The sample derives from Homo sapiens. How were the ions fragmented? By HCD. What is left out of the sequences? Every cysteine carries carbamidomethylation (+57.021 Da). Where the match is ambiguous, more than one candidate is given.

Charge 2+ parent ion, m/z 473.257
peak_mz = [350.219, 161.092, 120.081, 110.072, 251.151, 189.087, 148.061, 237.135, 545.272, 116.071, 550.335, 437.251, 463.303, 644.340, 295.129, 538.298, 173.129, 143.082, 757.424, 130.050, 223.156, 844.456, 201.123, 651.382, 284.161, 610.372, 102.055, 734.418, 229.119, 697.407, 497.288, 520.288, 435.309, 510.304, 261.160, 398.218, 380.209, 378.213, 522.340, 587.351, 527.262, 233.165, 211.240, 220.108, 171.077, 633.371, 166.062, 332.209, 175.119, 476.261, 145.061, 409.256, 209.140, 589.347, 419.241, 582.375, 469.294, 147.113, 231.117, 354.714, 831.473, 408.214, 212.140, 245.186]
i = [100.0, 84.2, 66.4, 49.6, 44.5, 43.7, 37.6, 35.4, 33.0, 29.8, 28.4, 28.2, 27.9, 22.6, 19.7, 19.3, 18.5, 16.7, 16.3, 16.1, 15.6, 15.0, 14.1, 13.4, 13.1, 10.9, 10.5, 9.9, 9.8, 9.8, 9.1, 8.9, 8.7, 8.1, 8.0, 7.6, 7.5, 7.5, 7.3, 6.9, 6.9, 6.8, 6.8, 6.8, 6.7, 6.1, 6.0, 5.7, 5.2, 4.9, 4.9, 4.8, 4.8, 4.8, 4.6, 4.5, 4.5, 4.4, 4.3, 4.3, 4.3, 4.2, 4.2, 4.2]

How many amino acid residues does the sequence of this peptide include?
Residues: 8.

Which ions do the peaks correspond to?
y1 = 148.06, y2 = 295.13, y3 = 408.21, y4 = 545.27, y5 = 644.34, y6 = 757.42, y7 = 844.46, b2 = 189.09, b5 = 538.30, b6 = 651.38, y1-18 = 130.05, y4-18 = 527.26, b2-18 = 171.08, b3-18 = 284.16, b5-18 = 520.29, b6-18 = 633.37, a2 = 161.09, a5 = 510.30, internal SI-28 = 173.13, internal SI = 201.12, internal VH-28 = 209.14, internal HL-28 = 223.16, internal LF-28 = 233.17, internal VH = 237.14, internal HL = 251.15, internal LF = 261.16, internal IVH = 350.22, internal HLF = 398.22, internal SIVH = 437.25, internal IVHL = 463.30, internal VHLF = 497.29, imm E = 102.06, imm H = 110.07, imm F = 120.08

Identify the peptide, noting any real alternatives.
TSIVHLFE (prob. 0.99)

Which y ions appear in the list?
y1, y2, y3, y4, y5, y6 and y7.